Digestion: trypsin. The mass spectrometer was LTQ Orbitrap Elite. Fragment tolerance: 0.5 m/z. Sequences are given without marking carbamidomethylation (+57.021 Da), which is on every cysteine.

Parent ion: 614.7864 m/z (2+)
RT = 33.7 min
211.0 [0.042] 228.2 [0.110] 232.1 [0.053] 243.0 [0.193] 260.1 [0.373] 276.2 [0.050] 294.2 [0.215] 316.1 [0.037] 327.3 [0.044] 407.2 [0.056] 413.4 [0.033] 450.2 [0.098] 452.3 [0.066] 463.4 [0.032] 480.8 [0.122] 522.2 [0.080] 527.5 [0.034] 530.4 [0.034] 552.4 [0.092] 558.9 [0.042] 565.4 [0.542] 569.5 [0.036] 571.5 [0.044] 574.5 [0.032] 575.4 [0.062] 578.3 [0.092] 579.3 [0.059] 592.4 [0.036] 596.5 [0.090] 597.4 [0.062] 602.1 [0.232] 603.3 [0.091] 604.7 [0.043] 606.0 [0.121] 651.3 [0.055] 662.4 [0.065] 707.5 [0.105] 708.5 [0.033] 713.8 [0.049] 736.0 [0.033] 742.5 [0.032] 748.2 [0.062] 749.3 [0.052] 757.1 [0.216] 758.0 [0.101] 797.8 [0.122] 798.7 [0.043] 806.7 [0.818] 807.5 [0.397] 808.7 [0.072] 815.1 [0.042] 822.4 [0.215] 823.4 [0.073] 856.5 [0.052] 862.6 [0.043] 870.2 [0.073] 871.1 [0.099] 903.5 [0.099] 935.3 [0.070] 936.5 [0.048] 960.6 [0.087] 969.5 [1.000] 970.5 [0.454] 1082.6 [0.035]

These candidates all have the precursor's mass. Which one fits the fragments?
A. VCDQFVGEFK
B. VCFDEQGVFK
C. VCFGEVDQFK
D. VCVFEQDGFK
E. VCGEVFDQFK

VCFDEQGVFK, candidate B. Looking at matched b and y ions, we get 9 for A, 13 for B, 9 for C, 7 for D and 7 for E.

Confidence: 99%
Annotated peaks: 232.1 a2, 260.1 b2, 276.2 y2-H2O, 294.2 y2, 407.2 b3, 450.2 y4, 522.2 b4, 565.4 y9(2+), 578.3 y5, 606.0 prec-H2O(2+), 651.3 b5, 707.5 y6, 708.5 y6 isotope, 822.4 y7, 823.4 y7 isotope, 935.3 b8, 936.5 b8 isotope, 969.5 y8, 970.5 y8 isotope, 1082.6 b9